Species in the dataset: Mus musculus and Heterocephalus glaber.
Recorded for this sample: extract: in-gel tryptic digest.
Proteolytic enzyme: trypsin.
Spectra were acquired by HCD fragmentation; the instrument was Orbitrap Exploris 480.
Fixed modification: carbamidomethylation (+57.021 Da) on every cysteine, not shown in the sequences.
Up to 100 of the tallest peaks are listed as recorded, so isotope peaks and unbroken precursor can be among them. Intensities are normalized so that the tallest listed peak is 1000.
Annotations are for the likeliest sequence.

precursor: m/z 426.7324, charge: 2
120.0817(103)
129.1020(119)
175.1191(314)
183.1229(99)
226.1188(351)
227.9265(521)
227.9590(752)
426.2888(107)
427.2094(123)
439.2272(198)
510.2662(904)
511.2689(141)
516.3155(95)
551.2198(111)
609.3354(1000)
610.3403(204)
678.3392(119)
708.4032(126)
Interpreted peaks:
ion	m/z
y5	609.34
y4	510.27
b3-H2O	226.12
y1	175.12
y5 isotope	610.34
y3	439.23
y4 isotope	511.27
y6	708.40
b7	678.34
Best match: GSVVATYR 0.99
Elemental formula: C37H61N11O12; Calculated monoisotopic mass: 851.4501 Da; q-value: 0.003